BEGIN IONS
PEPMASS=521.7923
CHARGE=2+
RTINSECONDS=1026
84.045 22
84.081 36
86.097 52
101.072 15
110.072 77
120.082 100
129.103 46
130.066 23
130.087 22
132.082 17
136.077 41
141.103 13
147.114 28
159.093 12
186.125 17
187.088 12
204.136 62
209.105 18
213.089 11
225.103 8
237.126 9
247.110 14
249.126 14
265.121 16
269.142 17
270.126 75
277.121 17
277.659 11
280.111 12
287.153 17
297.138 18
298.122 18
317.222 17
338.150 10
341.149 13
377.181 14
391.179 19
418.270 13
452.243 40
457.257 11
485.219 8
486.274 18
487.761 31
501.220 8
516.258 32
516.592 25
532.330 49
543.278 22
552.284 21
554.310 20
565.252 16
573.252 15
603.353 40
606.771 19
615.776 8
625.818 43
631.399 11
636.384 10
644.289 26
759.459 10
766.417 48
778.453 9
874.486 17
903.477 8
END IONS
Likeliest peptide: APDQVPLFR (near certain)
Mods: none; Molecular formula: C48H75N13O13; Cleavages seen: 5 of 8; Precursor neutral mass: 1041.570 Da; Order not shown by the fragments: P6-R9
Fragment ions: {"y4": 532.330, "y5": 631.399, "y6": 759.459, "y7": 874.486, "y8^2+": 486.274, "a2": 141.103, "imm. Q-17": 84.045, "imm. L/I": 86.097, "imm. Q": 101.072, "imm. F": 120.082}

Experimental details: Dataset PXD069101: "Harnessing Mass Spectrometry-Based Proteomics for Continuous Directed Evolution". The sample was sourced from Saccharomyces cerevisiae. Conditions of this sample: method: nano C18 LC, Orbitrap Fusion DDA, label-free. Proteins were cut into peptides with trypsin. Peptides were fragmented with HCD.